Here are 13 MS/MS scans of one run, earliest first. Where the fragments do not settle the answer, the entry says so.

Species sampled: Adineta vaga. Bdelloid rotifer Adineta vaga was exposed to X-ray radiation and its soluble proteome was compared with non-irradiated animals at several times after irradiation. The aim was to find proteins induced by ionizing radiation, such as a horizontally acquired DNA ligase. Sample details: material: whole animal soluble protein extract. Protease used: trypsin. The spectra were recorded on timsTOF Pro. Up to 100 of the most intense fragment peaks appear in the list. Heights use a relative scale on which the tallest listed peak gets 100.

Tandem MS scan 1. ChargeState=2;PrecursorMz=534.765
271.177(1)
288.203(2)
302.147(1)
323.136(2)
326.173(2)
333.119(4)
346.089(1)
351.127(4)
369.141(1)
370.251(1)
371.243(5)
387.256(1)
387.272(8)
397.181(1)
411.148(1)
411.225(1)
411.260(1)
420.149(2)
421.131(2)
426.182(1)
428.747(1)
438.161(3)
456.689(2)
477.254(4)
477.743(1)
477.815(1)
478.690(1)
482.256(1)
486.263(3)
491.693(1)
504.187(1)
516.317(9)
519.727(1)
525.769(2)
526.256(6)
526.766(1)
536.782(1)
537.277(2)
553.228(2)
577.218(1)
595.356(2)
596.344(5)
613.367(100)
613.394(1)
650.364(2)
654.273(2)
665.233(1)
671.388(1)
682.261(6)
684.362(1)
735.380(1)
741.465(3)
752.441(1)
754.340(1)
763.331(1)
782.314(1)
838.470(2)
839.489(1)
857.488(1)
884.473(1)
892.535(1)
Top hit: unidentified
Precursor neutral mass: 1067.515 Da

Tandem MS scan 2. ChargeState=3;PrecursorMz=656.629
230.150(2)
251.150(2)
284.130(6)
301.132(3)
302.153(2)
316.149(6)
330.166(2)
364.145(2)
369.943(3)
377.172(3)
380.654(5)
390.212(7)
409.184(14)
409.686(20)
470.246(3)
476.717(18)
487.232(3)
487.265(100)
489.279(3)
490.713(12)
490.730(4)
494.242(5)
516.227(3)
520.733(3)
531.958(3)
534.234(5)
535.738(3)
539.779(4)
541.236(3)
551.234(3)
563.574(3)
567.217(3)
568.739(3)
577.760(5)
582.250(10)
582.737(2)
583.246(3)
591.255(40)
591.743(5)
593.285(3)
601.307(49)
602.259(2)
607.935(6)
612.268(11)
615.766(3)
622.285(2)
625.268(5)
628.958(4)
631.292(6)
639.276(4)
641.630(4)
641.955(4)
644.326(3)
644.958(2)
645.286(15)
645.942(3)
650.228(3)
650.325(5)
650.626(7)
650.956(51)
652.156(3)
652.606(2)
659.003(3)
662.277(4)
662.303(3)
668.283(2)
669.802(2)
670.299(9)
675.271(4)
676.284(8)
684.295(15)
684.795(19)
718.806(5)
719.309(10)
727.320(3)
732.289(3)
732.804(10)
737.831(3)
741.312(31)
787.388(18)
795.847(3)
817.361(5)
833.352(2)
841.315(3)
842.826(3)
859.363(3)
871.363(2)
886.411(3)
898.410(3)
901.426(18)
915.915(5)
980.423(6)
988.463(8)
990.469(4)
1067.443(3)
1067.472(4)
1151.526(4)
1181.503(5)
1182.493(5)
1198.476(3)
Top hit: LQDHTDYH[+57.0215]NWNPSAGR [speculative]; LQDHTD[+57.0215]YHNWNPSAGR [speculative]
Too few site-determining ions to place the modification firmly.
Precursor neutral mass: 1966.865 Da
Peak labels under the best match: 487.27 (y5); 650.96 (p-NH3(3+)); 601.31 (y6); 591.26 (b9(2+)); 741.31 (b11(2+)); 684.80 (b10(2+) iso1); 901.43 (y8); 787.39 (y7); 684.30 (b10(2+)); 582.25 (b9-H2O(2+)); 732.80 (b11-NH3(2+)); 650.63 (p-H2O(3+)); 390.21 (y4); 534.23 (b8(2+)); 494.24 (b4); 1181.50 (b9); 301.13 (internal-NW); 737.83 (y12(2+)); 582.74 (b9-NH3(2+)); 833.35 (b13(2+))

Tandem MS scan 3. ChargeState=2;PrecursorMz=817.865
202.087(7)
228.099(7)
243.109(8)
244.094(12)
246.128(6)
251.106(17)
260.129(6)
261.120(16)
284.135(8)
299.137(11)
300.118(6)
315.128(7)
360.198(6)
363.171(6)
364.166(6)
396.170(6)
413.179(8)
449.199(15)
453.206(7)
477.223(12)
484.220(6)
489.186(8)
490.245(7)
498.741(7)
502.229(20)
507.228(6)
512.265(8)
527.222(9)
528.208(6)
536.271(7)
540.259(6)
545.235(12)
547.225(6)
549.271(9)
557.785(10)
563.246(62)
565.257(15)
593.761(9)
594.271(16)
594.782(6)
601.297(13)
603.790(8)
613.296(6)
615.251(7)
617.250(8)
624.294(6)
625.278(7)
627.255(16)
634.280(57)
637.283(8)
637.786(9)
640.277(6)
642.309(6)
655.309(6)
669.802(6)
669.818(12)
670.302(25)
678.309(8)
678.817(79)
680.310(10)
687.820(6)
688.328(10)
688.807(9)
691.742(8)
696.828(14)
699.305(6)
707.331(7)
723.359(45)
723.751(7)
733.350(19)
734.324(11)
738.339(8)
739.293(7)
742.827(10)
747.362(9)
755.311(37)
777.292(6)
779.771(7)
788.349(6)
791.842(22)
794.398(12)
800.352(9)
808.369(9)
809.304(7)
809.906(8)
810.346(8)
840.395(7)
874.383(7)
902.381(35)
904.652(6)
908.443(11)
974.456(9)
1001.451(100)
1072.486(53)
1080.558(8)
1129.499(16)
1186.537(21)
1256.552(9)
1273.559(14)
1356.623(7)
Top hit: DYPNHQFVAGGSTQN [firm]
Modified residues: none
Precursor neutral mass: 1633.715 Da
Peak labels: 1001.45 (b8); 678.82 (y13(2+)); 563.25 (y6); 634.28 (y7); 1072.49 (b9); 723.36 (internal-PNHQFV); 755.31 (b6); 902.38 (b7); 670.30 (y13-NH3(2+)); 1186.54 (b11); 733.35 (y8); 251.11 (a2); 261.12 (y2); 627.26 (b5); 1129.50 (b10); 565.26 (b10(2+)); 449.20 (y4); 1273.56 (b12); 244.09 (y2-NH3); 669.82 (y13-H2O(2+)); 545.24 (y6-H2O); 477.22 (internal-PNHQ); 742.83 (b14-H2O(2+)); 593.76 (b11(2+)); 637.79 (b12(2+) iso1); 617.25 (y7-NH3); 637.28 (b12(2+)); 243.11 (y2-H2O); 512.27 (internal-HQFV); 874.38 (a7); 1356.62 (y13); 624.29 (internal-PNHQF)

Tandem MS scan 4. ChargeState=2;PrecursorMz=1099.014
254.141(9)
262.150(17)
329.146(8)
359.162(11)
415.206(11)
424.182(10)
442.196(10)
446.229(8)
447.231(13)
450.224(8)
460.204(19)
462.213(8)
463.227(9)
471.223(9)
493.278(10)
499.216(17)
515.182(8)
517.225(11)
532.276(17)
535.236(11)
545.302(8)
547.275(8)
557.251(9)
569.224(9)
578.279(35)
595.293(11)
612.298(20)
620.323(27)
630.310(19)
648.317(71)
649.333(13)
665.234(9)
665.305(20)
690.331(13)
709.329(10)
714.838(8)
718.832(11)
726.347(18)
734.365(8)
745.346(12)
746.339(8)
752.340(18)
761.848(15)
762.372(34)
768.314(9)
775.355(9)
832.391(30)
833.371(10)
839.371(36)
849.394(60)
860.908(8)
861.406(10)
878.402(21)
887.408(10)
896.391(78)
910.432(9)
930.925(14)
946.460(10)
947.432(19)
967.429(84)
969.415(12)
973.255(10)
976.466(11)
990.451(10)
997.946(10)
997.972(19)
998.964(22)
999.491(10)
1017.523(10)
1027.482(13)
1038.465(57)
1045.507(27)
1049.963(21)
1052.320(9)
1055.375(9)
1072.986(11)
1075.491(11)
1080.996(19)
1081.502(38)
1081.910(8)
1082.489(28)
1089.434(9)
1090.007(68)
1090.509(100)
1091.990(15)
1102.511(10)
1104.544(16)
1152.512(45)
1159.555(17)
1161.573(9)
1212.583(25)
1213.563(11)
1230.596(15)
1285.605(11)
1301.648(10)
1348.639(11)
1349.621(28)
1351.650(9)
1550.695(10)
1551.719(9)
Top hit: TTTGSGIN[+0.9840]SPVNVAGSSSMANSR as its M+1 isotope [fair]; TTTGSGINSPVN[+0.9840]VAGSSSMANSR as its M+1 isotope [speculative]
Precursor neutral mass: 2196.013 Da (M+1 peak)
Peak labels under the best match: 1090.51 (p-NH3(2+) iso1); 967.43 (y10); 896.39 (y9); 1090.01 (p-NH3(2+)); 839.37 (y8); 578.28 (y5); 1212.58 (b13-NH3); 665.31 (y6); 752.34 (y7); 262.15 (y2); 447.23 (y4)

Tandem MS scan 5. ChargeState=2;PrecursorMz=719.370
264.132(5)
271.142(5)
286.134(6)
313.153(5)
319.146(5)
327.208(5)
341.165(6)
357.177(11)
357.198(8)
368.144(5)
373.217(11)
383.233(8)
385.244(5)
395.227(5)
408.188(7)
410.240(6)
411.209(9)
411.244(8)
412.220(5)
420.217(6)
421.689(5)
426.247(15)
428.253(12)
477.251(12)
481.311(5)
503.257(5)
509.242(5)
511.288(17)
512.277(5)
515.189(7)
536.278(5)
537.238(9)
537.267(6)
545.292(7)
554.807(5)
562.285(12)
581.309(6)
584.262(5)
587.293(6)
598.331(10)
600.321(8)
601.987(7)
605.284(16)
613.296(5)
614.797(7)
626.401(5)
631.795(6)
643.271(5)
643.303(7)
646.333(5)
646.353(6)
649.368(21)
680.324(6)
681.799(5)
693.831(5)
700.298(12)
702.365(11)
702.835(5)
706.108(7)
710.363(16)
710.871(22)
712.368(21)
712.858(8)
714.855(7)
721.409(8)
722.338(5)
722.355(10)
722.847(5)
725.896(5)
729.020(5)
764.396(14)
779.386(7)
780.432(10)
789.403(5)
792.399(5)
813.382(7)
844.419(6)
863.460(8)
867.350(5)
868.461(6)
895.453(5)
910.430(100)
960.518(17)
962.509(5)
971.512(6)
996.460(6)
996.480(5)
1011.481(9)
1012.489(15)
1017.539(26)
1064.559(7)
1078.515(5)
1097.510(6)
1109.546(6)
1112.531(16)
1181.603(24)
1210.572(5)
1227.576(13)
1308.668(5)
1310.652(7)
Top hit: QQYGPVDLYPTR as its M+1 isotope [good]
Modified residues: none
Precursor neutral mass: 1436.725 Da (M+1 peak)
Peak labels: 1017.54 (y9); 710.87 (p-NH3(2+) iso1); 649.37 (y5); 960.52 (y8); 710.36 (p-NH3(2+)); 764.40 (y6); 373.22 (y3); 863.46 (y7); 1308.67 (y11); 536.28 (y4)

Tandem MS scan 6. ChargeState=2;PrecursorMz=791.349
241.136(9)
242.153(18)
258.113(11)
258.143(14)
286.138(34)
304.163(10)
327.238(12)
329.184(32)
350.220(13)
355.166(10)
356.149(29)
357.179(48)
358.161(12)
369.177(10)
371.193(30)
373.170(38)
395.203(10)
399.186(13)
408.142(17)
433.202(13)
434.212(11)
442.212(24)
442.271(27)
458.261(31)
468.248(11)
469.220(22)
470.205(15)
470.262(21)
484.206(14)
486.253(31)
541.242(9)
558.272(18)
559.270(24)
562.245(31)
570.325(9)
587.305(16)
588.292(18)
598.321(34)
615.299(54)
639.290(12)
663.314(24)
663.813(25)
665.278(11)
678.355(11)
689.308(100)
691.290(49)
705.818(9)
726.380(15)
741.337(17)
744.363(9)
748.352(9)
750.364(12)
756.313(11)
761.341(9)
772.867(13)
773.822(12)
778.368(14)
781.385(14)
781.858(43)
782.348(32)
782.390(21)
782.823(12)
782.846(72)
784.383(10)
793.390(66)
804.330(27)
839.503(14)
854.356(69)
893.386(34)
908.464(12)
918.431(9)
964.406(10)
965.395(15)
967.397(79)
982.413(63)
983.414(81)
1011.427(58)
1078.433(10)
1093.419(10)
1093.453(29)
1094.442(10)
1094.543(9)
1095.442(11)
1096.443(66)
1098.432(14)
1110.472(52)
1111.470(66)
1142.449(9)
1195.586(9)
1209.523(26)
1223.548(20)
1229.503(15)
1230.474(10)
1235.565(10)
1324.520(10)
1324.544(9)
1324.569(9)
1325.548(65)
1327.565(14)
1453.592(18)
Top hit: KEDIEYDMYGYR [fair]
Precursor neutral mass: 1580.683 Da
Peak labels: 689.31 (y5); 967.40 (y7); 782.85 (p-NH3(2+)); 1096.44 (y8); 615.30 (b5); 373.17 (b3); 893.39 (b7); 782.35 (p-H2O(2+)); 458.26 (a4); 486.25 (b4); 356.15 (b3-NH3); 804.33 (y6); 1209.52 (y9); 469.22 (b4-NH3); 1453.59 (y11); 558.27 (y4); 408.14 (internal-EYD); 587.31 (a5); 778.37 (b6); 484.21 (y7(2+)); 258.14 (b2); 358.16 (internal-EDI); 750.36 (a6); 468.25 (b4-H2O); 1078.43 (y8-H2O); 355.17 (b3-H2O); 395.20 (y3); 541.24 (y4-NH3); 1324.54 (y10); 761.34 (b6-NH3)

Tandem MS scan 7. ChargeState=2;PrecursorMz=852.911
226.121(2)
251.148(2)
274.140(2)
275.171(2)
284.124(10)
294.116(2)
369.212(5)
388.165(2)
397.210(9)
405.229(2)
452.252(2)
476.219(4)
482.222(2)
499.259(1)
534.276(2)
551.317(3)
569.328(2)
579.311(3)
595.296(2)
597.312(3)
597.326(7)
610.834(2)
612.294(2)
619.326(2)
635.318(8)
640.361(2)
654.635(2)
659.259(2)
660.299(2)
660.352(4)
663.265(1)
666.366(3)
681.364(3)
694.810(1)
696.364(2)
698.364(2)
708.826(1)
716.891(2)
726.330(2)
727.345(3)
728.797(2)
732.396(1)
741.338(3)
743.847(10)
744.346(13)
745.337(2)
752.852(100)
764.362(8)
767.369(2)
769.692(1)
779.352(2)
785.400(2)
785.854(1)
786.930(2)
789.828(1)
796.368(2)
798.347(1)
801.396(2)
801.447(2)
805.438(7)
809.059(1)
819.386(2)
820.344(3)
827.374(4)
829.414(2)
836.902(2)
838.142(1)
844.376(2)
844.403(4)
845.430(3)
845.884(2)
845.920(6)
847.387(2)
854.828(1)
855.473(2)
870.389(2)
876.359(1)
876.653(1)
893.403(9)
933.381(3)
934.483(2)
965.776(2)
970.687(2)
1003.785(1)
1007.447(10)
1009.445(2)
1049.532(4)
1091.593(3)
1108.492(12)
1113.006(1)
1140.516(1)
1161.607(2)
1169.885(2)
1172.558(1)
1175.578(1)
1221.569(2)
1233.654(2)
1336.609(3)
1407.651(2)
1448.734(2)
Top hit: SLPADITSE[+57.0215]EAEMVR [speculative]; SLPADITSEE[+57.0215]AEMVR [speculative]; SLPADITSEEAE[+57.0215]MVR [speculative]
Too few site-determining ions to place the modification firmly.
Precursor neutral mass: 1703.807 Da
Peak labels under the best match: 752.85 (y13(2+)); 744.35 (y13-NH3(2+)); 1108.49 (y9); 284.12 (internal-PAD); 743.85 (y13-H2O(2+)); 1007.45 (y8); 397.21 (internal-LPAD); 597.33 (b6); 369.21 (b4); 844.40 (p-NH3(2+)); 1336.61 (y11); 579.31 (b6-H2O); 569.33 (a6); 534.28 (y4); 405.23 (y3); 1407.65 (y12); 1221.57 (y10); 785.40 (b8); 660.30 (y11-NH3(2+)); 698.36 (b7)

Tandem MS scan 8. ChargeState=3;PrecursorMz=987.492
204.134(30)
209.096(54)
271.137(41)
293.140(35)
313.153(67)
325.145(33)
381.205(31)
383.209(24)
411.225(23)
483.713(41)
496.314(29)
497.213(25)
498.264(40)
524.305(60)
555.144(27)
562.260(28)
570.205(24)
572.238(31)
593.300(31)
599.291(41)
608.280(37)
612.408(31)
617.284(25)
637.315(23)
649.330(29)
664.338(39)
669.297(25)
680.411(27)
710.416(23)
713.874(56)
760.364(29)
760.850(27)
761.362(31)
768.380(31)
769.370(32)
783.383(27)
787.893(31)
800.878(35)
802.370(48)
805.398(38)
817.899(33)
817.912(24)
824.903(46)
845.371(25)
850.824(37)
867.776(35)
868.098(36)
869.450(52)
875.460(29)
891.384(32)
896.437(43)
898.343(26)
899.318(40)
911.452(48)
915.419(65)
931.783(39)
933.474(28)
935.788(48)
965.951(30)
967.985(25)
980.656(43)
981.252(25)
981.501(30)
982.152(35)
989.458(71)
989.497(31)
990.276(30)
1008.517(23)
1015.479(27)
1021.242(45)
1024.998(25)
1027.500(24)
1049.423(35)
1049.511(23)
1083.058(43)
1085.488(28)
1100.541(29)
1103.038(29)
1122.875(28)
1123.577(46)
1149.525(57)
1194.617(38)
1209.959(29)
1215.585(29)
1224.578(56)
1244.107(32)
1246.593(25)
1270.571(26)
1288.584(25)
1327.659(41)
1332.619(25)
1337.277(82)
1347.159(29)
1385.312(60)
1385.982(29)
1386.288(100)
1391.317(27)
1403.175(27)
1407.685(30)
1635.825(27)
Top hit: unidentified
Precursor neutral mass: 2959.454 Da

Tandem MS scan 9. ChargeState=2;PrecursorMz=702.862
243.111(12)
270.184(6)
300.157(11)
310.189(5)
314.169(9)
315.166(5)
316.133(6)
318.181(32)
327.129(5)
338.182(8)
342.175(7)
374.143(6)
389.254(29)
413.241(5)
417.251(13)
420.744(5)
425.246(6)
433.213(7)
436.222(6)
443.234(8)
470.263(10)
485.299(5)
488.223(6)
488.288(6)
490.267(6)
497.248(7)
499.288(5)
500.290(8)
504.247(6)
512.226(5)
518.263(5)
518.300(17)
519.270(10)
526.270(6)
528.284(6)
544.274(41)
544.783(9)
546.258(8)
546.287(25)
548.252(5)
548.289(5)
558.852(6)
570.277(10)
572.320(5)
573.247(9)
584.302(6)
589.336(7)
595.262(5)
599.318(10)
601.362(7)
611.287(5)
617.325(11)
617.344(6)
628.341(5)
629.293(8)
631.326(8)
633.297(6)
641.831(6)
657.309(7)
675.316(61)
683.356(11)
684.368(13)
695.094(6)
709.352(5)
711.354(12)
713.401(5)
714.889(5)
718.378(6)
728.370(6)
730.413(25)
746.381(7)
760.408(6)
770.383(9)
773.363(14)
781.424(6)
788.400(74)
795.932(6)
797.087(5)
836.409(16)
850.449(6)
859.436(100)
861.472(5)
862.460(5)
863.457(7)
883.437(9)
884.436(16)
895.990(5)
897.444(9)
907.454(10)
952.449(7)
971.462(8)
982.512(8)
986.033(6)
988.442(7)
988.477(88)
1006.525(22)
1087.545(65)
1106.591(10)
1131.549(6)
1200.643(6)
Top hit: FGIVEALMTTVHS [firm]
Modified residues: none
Precursor neutral mass: 1403.709 Da
Peak labels: 859.44 (y8); 988.48 (y9); 788.40 (y7); 1087.55 (y10); 675.32 (y6); 544.27 (y5); 318.18 (b3); 389.25 (a4); 546.29 (b5); 730.41 (b7); 518.30 (a5); 417.25 (b4); 243.11 (y2); 617.33 (b6); 300.16 (internal-VEA); 599.32 (b6-H2O); 770.38 (y7-H2O); 314.17 (internal-EAL); 338.18 (internal-TVH); 433.21 (internal-MTTV); 342.18 (y3); 657.31 (y6-H2O); 589.34 (a6); 526.27 (y5-H2O); 1200.64 (y11); 528.28 (b5-H2O); 270.18 (internal-GIV); 413.24 (internal-IVEA)

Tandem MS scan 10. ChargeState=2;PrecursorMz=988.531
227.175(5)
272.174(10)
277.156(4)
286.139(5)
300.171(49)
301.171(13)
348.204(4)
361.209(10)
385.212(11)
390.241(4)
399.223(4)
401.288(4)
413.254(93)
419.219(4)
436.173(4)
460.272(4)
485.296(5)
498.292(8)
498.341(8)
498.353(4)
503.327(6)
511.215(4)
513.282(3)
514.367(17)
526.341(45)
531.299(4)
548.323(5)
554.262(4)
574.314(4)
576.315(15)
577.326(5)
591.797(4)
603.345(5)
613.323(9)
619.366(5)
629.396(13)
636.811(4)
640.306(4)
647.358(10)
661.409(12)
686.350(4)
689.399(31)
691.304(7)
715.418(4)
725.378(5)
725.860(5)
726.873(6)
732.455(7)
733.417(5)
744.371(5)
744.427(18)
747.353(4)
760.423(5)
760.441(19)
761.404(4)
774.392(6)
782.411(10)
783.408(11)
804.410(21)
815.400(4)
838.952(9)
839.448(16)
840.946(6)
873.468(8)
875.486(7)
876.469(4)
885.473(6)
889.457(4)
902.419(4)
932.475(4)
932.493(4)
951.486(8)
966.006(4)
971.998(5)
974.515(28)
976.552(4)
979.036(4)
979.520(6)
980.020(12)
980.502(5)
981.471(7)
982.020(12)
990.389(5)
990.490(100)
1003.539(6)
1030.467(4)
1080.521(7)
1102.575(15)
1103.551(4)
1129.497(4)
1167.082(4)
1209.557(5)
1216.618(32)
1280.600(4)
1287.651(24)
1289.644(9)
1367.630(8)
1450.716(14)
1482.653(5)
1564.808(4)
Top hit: no peptide assigned
Precursor neutral mass: 1975.047 Da

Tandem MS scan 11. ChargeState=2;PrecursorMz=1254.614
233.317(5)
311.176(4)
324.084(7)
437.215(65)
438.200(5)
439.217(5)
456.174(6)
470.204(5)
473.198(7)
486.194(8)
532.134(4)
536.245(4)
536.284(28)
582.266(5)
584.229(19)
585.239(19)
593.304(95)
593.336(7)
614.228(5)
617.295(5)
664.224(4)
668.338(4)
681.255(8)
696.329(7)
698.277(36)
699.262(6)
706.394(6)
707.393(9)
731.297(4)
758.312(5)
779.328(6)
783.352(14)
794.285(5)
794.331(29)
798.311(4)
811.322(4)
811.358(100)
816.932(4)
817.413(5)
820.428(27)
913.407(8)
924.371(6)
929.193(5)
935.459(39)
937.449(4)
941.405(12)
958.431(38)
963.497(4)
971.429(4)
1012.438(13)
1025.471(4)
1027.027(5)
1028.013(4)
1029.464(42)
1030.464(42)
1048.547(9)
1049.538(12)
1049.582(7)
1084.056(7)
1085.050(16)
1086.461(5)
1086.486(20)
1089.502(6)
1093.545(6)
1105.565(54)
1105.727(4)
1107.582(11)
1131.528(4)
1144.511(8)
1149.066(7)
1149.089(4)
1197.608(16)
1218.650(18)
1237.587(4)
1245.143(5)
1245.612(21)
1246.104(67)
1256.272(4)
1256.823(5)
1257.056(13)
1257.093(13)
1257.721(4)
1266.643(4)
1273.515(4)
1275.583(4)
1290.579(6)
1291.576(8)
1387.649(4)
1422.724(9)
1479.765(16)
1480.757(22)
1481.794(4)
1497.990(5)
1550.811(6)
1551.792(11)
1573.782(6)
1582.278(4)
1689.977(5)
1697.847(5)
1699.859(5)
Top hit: no peptide assigned
Precursor neutral mass: 2507.213 Da

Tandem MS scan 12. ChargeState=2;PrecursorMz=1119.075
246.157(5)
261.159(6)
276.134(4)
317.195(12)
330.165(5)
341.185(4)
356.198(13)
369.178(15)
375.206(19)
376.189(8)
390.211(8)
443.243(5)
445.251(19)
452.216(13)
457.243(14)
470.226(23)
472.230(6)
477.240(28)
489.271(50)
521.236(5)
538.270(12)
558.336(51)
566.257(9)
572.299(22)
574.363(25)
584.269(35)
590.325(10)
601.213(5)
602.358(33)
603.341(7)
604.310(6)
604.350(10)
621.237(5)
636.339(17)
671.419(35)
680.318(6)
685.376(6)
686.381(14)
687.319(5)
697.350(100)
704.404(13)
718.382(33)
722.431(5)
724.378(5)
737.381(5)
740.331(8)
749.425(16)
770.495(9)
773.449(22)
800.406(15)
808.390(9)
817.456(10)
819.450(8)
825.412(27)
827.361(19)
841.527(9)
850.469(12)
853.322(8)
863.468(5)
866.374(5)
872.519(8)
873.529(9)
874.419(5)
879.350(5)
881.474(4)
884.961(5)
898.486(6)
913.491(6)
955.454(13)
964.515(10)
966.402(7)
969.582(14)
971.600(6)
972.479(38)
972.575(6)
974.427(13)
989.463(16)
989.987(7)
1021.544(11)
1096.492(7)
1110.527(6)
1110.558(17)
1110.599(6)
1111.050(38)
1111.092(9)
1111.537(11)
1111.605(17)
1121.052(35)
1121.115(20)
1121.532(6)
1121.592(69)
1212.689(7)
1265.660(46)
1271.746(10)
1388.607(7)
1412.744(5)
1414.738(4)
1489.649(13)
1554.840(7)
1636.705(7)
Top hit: TN[-17.0265]GITNLQFPFGFVQLSTNR [fair]
Precursor neutral mass: 2236.135 Da
Peak labels: 697.35 (b7); 1265.66 (y11); 972.48 (b9); 1111.05 (p-NH3(2+) iso1); 584.27 (b6); 718.38 (y6); 477.24 (y4); 825.41 (b8); 470.23 (b5); 375.21 (internal-FVQ); 1110.56 (p-NH3(2+)); 369.18 (b4); 457.24 (internal-TNLQ); 955.45 (b9-NH3); 452.22 (b5-H2O); 1021.54 (y9); 964.52 (y8); 817.46 (y7); 590.33 (y5); 808.39 (b8-NH3); 566.26 (b6-H2O); 390.21 (y3); 680.32 (b7-NH3); 1412.74 (y12); 341.19 (a4)

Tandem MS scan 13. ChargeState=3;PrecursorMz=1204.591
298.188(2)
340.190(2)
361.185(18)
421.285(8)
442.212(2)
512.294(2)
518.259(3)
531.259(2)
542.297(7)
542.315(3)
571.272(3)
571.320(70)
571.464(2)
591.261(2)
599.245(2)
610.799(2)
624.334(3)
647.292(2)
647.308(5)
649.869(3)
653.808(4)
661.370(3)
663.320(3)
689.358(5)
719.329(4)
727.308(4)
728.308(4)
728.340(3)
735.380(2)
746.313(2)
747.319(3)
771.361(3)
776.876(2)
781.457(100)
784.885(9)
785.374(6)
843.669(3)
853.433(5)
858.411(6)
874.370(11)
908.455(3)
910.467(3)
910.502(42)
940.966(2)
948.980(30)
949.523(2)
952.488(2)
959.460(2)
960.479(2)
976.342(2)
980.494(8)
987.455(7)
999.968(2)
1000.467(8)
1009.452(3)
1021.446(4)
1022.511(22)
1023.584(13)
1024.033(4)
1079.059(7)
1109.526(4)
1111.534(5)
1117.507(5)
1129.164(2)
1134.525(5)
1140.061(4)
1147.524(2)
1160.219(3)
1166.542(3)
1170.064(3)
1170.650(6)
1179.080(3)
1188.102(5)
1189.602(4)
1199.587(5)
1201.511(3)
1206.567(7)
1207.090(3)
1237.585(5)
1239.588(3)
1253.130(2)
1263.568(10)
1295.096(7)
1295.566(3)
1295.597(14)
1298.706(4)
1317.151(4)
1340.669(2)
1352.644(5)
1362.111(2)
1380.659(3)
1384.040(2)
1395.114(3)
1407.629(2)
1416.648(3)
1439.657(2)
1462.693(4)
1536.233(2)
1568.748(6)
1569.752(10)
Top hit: ELLWFYQEGASMIFPDAWDK[+27.9949]FVEPIPIGER [good]
Modified residues: formylation on K20
Precursor neutral mass: 3610.751 Da
Peak labels: 781.46 (y7); 571.32 (y5); 910.50 (y8); 948.98 (y16(2+)); 1022.51 (y17(2+)); 361.19 (y3); 1569.75 (b26(2+)); 980.49 (b7); 1079.06 (y18(2+)); 542.30 (b4); 1568.75 (b13); 1237.59 (b10); 1188.10 (y20(2+)); 689.36 (b5); 1109.53 (b8); 661.37 (a5); 1179.08 (y20-H2O(2+)); 1380.66 (y24(2+)); 518.26 (internal-DK[+27.9949]FV); 1166.54 (b9); 1407.63 (b23-NH3(2+)); 340.19 (internal-EPI); 952.49 (a7)